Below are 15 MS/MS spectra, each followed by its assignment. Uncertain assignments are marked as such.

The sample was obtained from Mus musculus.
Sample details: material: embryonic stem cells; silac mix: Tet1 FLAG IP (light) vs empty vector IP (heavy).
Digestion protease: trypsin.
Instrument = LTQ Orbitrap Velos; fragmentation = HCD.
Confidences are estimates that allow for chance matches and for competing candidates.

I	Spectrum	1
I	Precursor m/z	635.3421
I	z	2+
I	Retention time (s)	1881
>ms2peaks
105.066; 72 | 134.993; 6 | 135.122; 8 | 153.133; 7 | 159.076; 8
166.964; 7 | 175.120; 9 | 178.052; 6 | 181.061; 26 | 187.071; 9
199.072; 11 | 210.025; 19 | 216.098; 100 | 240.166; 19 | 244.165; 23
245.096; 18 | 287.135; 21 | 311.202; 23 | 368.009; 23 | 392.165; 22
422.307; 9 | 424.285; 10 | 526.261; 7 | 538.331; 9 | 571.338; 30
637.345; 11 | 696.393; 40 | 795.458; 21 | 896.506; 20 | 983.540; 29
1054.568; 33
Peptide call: SQASTVSANIASK[Label:13C(6)]
Certainty: 99%
Other possibilities: none
Peak identities:
- y(1)-18, 135.122
- y(1), 153.133
- internal-AS, 159.076
- b(2)-17, 199.072
- b(2), 216.098
- y(2), 240.166
- b(3), 287.135
- y(3), 311.202
- y(4), 424.285
- y(5), 538.331
- y(7), 696.393
- y(8), 795.458
- y(9), 896.506
- y(10), 983.540
- y(11), 1054.568

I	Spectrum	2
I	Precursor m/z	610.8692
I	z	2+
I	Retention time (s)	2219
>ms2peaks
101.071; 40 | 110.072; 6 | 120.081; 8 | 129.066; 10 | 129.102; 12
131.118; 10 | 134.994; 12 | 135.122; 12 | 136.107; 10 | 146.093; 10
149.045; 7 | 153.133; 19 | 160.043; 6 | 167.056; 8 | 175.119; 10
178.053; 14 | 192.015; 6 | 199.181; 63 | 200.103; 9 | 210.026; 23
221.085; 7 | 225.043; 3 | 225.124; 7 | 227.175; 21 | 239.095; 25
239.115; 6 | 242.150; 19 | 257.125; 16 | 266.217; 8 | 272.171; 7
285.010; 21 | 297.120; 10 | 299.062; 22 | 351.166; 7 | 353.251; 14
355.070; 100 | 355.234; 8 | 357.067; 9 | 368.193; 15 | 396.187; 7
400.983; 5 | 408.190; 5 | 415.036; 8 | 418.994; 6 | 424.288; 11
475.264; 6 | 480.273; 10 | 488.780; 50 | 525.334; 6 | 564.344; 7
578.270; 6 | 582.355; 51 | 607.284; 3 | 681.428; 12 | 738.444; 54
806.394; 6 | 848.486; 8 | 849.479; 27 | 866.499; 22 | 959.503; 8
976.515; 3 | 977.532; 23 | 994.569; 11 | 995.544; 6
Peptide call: LLQQGVGTASIK[Label:13C(6)]
Certainty: 99%
Other possibilities: none
Peak identities:
- immonium Q, 101.071
- y(1)-18, 135.122
- y(1)-17, 136.107
- y(1), 153.133
- a(2), 199.181
- b(2), 227.175
- internal-LQ, 242.150
- internal-QQ, 257.125
- y(2), 266.217
- y(3), 353.251
- b(3), 355.234
- y(4), 424.288
- y(10)-18^2+, 488.780
- y(5), 525.334
- y(6)-18, 564.344
- y(6), 582.355
- y(7), 681.428
- y(8), 738.444
- y(9)-18, 848.486
- y(9)-17, 849.479
- y(9), 866.499
- y(10)-17, 977.532
- y(10), 994.569

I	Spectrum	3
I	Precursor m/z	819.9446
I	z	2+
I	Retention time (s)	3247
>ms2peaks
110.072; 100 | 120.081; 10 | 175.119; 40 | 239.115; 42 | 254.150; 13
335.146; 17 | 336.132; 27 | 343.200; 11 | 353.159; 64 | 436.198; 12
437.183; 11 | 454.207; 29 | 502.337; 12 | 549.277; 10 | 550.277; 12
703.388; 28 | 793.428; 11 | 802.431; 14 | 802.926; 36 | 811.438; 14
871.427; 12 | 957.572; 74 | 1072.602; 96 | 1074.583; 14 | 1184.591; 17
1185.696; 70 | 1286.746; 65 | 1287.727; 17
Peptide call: TNHTLN[Deamidated]NLVETLLR
Certainty: 85%
Other possibilities: none
Peak identities:
- immonium H, 110.072
- y(1), 175.119
- internal-HT, 239.115
- b(3)-18, 335.146
- b(3)-17, 336.132
- b(3), 353.159
- b(4)-18, 436.198
- b(4)-17, 437.183
- b(4), 454.207
- y(4), 502.337
- b(5)-18, 549.277
- y(12)-18^2+, 703.388
- parent-17^2+, 811.438
- y(8), 957.572
- y(9), 1072.602
- y(10), 1185.696
- y(11), 1286.746

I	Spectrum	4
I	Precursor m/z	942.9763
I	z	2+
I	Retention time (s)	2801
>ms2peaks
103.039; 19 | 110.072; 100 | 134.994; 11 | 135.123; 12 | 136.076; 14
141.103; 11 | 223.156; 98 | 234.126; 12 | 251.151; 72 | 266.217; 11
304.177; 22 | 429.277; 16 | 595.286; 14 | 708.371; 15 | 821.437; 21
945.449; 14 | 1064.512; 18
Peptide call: HLASDAIINENYDYLK[Label:13C(6)]
Certainty: 90%
Other possibilities: none
Peak identities:
- immonium H, 110.072
- y(1)-18, 135.123
- immonium Y, 136.076
- a(2), 223.156
- b(2), 251.151
- y(2), 266.217
- b(3)-18, 304.177
- y(3), 429.277
- b(6), 595.286
- b(7), 708.371
- y(8), 1064.512

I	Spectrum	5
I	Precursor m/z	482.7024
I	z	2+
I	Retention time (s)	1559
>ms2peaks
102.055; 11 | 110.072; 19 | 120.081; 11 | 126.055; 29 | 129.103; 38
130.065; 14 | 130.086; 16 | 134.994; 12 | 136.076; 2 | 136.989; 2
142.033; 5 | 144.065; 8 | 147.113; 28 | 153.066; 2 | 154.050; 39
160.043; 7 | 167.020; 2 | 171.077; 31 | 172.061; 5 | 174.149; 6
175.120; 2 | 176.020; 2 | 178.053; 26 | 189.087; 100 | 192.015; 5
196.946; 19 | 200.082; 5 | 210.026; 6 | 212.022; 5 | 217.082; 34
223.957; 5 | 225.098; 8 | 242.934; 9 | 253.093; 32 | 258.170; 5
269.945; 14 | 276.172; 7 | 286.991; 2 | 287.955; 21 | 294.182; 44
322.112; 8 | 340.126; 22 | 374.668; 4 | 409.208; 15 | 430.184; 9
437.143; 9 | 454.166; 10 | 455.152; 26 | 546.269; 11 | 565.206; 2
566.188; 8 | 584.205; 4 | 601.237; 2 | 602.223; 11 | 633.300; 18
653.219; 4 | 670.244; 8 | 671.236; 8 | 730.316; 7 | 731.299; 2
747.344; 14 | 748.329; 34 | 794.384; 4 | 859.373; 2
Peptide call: SEN[Deamidated]SHDFK
Certainty: 99%
Other possibilities: none
Peak identities:
- immonium E, 102.055
- immonium H, 110.072
- immonium F, 120.081
- y(1)-18, 129.103
- y(1)-17, 130.086
- y(1), 147.113
- a(2), 189.087
- b(2), 217.082
- internal-SH, 225.098
- internal-HD, 253.093
- y(2)-18, 276.172
- y(2), 294.182
- internal-N[Deamidated]SH, 340.126
- y(6)^2+, 374.668
- y(3), 409.208
- y(7)-18^2+, 430.184
- internal-N[Deamidated]SHD, 455.152
- y(4), 546.269
- y(5), 633.300
- b(6)-18, 653.219
- y(6)-18, 730.316
- y(6)-17, 731.299
- y(6), 748.329

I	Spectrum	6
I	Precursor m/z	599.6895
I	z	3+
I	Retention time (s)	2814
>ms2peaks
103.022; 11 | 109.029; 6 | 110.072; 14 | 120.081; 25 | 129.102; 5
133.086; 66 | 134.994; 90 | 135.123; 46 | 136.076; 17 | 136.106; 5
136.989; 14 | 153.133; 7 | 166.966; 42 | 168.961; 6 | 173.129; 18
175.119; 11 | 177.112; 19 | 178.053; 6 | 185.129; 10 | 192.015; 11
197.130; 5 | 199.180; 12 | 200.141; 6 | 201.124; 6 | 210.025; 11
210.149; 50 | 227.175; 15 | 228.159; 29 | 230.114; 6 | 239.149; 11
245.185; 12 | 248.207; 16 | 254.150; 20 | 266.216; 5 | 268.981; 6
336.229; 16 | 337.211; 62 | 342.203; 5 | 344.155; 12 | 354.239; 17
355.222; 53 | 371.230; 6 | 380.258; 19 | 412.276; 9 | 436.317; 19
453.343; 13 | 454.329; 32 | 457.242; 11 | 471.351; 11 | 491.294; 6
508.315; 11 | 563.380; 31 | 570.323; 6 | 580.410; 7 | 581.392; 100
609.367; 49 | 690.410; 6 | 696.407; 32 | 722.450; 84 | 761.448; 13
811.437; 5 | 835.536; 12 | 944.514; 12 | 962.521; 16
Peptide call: LK[Label:13C(6)]EELAANSILTQNLK[Label:13C(6)]
Certainty: 99%
Other possibilities: none
Peak identities:
- y(1)-18, 135.123
- y(1)-17, 136.106
- y(1), 153.133
- b(2), 248.207
- y(2), 266.216
- y(3), 380.258
- y(4)-17, 491.294
- y(4), 508.315
- y(5), 609.367
- b(6), 690.410
- y(6), 722.450
- b(7), 761.448
- y(7), 835.536
- b(9)-18, 944.514
- b(9), 962.521

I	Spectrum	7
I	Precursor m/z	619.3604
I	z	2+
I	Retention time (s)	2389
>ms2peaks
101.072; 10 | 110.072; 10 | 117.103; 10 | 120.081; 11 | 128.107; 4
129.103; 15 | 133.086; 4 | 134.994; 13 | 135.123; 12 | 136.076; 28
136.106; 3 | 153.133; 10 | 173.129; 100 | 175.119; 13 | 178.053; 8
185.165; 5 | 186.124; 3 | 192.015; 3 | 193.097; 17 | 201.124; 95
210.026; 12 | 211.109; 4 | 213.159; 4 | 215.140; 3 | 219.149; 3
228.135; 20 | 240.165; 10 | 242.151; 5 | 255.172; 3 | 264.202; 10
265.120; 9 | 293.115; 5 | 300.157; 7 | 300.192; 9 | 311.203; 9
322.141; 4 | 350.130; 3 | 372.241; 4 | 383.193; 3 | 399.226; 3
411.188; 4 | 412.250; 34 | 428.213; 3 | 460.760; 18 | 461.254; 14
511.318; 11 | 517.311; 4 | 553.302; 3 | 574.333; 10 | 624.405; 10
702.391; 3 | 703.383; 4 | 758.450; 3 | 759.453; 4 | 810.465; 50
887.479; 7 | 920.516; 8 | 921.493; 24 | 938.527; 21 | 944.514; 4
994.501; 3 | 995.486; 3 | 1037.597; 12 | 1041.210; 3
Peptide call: SLVQGELVTASK[Label:13C(6)]
Certainty: 99%
Other possibilities: none
Peak identities:
- immonium Q, 101.072
- y(1)-18, 135.123
- y(1)-17, 136.106
- y(1), 153.133
- a(2), 173.129
- internal-LV-28, 185.165
- b(2), 201.124
- internal-LV, 213.159
- internal-VQ, 228.135
- y(2), 240.165
- internal-GEL, 300.157
- b(3), 300.192
- y(3), 311.203
- internal-GELV, 399.226
- y(4), 412.250
- internal-QGEL, 428.213
- y(9)-18^2+, 460.760
- y(9)-17^2+, 461.254
- y(5), 511.318
- y(6), 624.405
- y(8), 810.465
- y(9)-18, 920.516
- y(9)-17, 921.493
- y(9), 938.527
- y(10), 1037.597

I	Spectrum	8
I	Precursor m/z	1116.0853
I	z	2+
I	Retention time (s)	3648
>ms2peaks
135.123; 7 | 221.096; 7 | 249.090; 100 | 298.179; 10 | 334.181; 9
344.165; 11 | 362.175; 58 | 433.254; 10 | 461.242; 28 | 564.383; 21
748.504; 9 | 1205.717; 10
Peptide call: M[Oxidation]TLVASEDYGDTLAAIQGLLK[Label:13C(6)]
Certainty: 90%
Other possibilities: none
Peak identities:
- y(1)-18, 135.123
- a(2), 221.096
- b(2), 249.090
- b(3)-64, 298.179
- a(3), 334.181
- b(3)-18, 344.165
- b(3), 362.175
- b(4), 461.242
- y(5), 564.383
- y(7), 748.504
- y(12), 1205.717

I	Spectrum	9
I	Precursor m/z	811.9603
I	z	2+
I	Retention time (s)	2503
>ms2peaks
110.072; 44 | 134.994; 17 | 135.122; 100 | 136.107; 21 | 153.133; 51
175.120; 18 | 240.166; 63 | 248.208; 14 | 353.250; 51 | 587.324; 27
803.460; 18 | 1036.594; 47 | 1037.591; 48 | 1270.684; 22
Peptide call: IK[Label:13C(6)]SDHPGISITDLSK[Label:13C(6)]
Certainty: 90%
Other possibilities: none
Peak identities:
- immonium H, 110.072
- y(1)-18, 135.122
- y(1)-17, 136.107
- y(1), 153.133
- y(2), 240.166
- b(2), 248.208
- y(3), 353.250
- b(5), 587.324
- parent-17^2+, 803.460
- y(10), 1036.594
- b(10)-17, 1037.591
- b(12), 1270.684

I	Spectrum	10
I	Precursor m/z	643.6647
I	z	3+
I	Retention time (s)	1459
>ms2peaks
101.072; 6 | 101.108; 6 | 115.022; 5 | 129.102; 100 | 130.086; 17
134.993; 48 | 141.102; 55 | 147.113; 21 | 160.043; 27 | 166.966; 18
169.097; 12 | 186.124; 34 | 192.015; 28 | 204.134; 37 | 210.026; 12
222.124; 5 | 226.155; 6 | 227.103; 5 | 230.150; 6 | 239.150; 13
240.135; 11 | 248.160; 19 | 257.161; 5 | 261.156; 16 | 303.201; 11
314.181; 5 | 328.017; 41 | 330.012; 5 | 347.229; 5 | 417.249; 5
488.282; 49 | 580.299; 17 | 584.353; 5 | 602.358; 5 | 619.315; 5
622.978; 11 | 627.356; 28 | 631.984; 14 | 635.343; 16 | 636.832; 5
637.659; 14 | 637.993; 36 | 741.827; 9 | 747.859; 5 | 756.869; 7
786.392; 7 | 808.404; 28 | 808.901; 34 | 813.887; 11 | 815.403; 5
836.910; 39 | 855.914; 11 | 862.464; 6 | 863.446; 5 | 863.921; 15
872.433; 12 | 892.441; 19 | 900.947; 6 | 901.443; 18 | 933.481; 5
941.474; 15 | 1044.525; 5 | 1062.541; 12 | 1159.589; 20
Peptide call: KQTE[Carbamidomethyl]NARPSGEKENVGK
Certainty: 55%
Other possibilities: KQTENARPSGE[Carbamidomethyl]KENVGK, probability 5%; KQTENARPSGEKE[Carbamidomethyl]NVGK, probability 5%
The doubt is over which residue is modified.
Peak identities for the leading candidate:
- immonium Q, 101.072
- a(1), 101.108
- y(1)-18, 129.102
- y(1)-17, 130.086
- y(1), 147.113
- y(2)-18, 186.124
- y(2), 204.134
- b(2)-18, 239.150
- b(2)-17, 240.135
- b(2), 257.161
- y(3), 303.201
- y(4), 417.249
- parent-18^3+, 637.659
- parent-17^3+, 637.993
- b(13)-18^2+, 747.859
- b(13)^2+, 756.869
- y(14)^2+, 786.392
- b(14)^2+, 813.887
- y(15)^2+, 836.910
- b(15)^2+, 863.446
- y(16)-17^2+, 892.441
- y(16)^2+, 900.947
- y(10), 1044.525

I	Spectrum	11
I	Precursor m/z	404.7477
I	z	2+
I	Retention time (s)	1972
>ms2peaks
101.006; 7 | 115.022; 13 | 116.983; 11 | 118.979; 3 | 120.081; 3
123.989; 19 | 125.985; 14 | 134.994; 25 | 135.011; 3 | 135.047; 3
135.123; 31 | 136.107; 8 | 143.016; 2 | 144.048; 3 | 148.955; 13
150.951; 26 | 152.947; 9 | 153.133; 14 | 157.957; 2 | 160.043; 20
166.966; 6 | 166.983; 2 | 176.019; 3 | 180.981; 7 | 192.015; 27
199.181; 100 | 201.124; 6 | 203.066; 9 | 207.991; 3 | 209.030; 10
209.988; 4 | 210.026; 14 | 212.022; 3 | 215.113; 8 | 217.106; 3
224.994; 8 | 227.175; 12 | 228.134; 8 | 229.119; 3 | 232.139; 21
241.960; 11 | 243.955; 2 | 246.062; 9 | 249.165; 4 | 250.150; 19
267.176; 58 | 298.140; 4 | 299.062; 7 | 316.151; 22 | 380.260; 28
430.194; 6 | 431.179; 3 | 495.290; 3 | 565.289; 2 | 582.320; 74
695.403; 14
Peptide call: LISDINK[Label:13C(6)]
Certainty: 99%
Other possibilities: none
Peak identities:
- y(1)-18, 135.123
- y(1)-17, 136.107
- y(1), 153.133
- a(2), 199.181
- internal-IS, 201.124
- internal-SD, 203.066
- b(2), 227.175
- internal-IN, 228.134
- internal-DI, 229.119
- y(2)-18, 249.165
- y(2)-17, 250.150
- y(2), 267.176
- internal-ISD-18, 298.140
- internal-ISD, 316.151
- y(3), 380.260
- internal-SDIN, 430.194
- y(4), 495.290
- y(5)-17, 565.289
- y(5), 582.320
- y(6), 695.403

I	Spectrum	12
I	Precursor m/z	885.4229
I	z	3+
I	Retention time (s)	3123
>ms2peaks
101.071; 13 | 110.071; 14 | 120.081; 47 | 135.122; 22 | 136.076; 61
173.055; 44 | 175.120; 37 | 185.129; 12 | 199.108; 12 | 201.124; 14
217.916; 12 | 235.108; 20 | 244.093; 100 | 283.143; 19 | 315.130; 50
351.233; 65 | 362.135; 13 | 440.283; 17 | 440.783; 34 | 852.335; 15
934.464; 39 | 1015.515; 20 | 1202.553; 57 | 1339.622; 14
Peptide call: DGAAYFYGPIFIHPEETEHEPTK[Label:13C(6)]
Certainty: 90%
Other possibilities: none
Peak identities:
- immonium H, 110.071
- immonium F, 120.081
- y(1)-18, 135.122
- immonium Y, 136.076
- b(2), 173.055
- internal-PT, 199.108
- internal-AY, 235.108
- b(3), 244.093
- b(4), 315.130
- y(3), 351.233
- b(11), 1202.553
- y(11), 1339.622

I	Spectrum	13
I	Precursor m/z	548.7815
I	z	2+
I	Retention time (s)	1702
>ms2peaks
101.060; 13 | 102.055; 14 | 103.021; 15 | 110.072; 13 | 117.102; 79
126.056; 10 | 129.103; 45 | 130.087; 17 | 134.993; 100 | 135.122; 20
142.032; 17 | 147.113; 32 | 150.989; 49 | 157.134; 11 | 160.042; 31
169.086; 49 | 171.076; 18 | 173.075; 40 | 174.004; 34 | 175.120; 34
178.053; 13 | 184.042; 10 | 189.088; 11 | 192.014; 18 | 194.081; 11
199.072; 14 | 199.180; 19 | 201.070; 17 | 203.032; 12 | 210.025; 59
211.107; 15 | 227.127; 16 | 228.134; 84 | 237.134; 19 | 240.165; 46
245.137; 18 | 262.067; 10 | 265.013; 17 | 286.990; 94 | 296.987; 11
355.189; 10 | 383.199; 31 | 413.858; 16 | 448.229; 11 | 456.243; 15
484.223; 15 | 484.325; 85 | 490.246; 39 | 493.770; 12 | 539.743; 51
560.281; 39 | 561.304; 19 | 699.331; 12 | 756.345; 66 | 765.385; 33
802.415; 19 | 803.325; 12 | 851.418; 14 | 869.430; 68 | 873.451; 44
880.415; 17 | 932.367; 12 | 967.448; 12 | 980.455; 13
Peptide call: VQLGDQTDSK[Label:13C(6)]
Certainty: 99%
Other possibilities: none
Peak identities:
- y(1)-18, 135.122
- b(2)-17, 211.107
- b(2), 228.134
- y(2), 240.165
- y(3), 355.189
- y(4), 456.243
- y(9)-18^2+, 490.246
- y(6), 699.331
- y(7), 756.345
- y(8)-18, 851.418
- y(8), 869.430
- y(9)-17, 980.455

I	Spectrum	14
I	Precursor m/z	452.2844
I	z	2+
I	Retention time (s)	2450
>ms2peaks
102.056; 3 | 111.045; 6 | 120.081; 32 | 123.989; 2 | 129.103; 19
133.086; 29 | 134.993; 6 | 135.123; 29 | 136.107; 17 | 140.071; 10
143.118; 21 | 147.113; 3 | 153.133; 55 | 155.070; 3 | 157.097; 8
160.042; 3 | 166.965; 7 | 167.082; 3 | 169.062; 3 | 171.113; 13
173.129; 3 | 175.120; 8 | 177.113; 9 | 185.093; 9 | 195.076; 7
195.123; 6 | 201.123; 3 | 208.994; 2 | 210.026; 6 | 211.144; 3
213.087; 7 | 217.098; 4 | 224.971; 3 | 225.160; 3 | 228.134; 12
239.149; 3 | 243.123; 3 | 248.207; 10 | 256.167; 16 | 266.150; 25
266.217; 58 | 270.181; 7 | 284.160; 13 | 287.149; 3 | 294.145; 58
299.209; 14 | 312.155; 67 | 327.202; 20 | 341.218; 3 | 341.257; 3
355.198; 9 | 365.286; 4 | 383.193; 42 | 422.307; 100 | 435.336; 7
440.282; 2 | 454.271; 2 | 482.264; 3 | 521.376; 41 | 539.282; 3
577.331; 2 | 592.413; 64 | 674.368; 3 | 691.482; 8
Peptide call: VADPVGVLK[Label:13C(6)]
Certainty: 99%
Other possibilities: none
Peak identities:
- y(1)-18, 135.123
- y(1)-17, 136.107
- a(2), 143.118
- y(1), 153.133
- b(2), 171.113
- y(2)-18, 248.207
- internal-VGV, 256.167
- y(2), 266.217
- internal-GVL, 270.181
- internal-DPV, 312.155
- a(4), 355.198
- y(3), 365.286
- b(4), 383.193
- y(4), 422.307
- b(5), 482.264
- y(5), 521.376
- b(6), 539.282

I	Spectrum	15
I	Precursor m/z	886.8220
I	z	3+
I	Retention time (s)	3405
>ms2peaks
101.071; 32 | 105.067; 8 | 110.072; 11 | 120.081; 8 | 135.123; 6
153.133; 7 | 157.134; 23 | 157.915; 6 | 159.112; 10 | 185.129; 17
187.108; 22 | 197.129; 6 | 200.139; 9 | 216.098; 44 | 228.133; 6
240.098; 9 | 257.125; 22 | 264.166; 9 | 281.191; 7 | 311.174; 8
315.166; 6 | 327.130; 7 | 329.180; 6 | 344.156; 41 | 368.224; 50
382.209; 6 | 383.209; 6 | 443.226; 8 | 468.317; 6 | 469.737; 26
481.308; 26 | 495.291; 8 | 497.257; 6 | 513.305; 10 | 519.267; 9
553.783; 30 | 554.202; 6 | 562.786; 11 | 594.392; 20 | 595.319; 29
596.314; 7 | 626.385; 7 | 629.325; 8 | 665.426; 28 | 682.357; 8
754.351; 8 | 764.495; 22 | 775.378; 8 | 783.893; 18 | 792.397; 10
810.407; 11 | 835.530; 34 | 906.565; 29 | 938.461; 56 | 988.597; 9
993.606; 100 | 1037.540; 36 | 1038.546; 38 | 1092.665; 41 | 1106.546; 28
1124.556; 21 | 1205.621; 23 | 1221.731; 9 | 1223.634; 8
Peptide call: ALSSHVSQQVSVSQQVSAAVALLSQK[Label:13C(6)]
Certainty: 99%
Other possibilities: none
Peak identities:
- immonium Q, 101.071
- immonium H, 110.072
- y(1)-18, 135.123
- y(1), 153.133
- a(2), 157.134
- internal-VS-28, 159.112
- b(2), 185.129
- internal-VS, 187.108
- internal-QV-28, 200.139
- internal-SQ, 216.098
- internal-QV, 228.133
- internal-QQ, 257.125
- y(2)-17, 264.166
- y(2), 281.191
- internal-VSQ, 315.166
- internal-LSQ, 329.180
- internal-SQQ, 344.156
- y(3), 368.224
- internal-VSQQ, 443.226
- b(9)^2+, 469.737
- y(4), 481.308
- b(10)^2+, 519.267
- b(11)-18^2+, 553.783
- b(11)^2+, 562.786
- y(5), 594.392
- b(6), 595.319
- y(6), 665.426
- b(7), 682.357
- y(7), 764.495
- b(15)-17^2+, 775.378
- b(15)^2+, 783.893
- b(8)-18, 792.397
- b(8), 810.407
- y(8), 835.530
- y(9), 906.565
- b(9), 938.461
- y(10), 993.606
- b(10), 1037.540
- b(10) 13C, 1038.546
- y(11), 1092.665
- b(11)-18, 1106.546
- b(11), 1124.556
- b(12)-18, 1205.621
- b(12), 1223.634